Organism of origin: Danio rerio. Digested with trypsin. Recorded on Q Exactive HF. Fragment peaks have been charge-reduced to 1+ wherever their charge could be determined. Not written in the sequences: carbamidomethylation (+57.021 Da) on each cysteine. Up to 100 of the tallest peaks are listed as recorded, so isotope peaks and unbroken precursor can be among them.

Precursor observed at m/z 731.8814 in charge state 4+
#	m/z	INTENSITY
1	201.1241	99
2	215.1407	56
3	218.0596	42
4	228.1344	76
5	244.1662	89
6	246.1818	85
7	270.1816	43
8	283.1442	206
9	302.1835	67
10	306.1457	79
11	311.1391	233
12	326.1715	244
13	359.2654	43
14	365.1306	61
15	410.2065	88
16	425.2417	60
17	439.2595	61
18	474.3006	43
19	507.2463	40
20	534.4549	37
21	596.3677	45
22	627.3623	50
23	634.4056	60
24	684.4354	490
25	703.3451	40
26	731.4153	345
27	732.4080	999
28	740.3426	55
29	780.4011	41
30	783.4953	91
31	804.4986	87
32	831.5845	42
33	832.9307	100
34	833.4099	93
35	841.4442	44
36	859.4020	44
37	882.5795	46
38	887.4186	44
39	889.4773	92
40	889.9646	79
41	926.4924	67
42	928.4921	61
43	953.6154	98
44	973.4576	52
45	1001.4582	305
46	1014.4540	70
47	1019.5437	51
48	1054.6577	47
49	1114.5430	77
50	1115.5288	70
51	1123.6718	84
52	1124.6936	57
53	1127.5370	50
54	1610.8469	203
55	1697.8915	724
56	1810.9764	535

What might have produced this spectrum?
YFVLCGFGGILSCGTTHTAVVPLDLVK (prob. 0.99)

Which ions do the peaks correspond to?
246.1818 [y2], 359.2654 [y3], 474.3006 [y4], 684.4354 [y6], 783.4953 [y7], 882.5795 [y8], 953.6154 [y9], 1054.6577 [y10], 596.3677 [y11 2+], 1610.8469 [y15], 1697.8915 [y16], 1810.9764 [y17], 1019.5437 [y20 2+], 311.1391 [b2], 410.2065 [b3], 740.3426 [b6], 887.4186 [b7], 1001.4582 [b9], 1114.5430 [b10], 283.1442 [a2], 973.4576 [a9], 201.1241 [LS internal], 218.0596 [CG internal], 228.1344 [GGI internal], 270.1816 [AVV internal], 326.1715 [PLD internal], 365.1306 [CGF internal], 425.2417 [VPLD internal], 439.2595 [PLDL internal]

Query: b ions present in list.
b2, b3, b6, b7, b9 and b10.

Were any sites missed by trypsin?
No.

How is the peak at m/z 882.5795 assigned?
m/z 882.5795 represents y8, namely the last 8 residues (VVPLDLVK), charge 1+.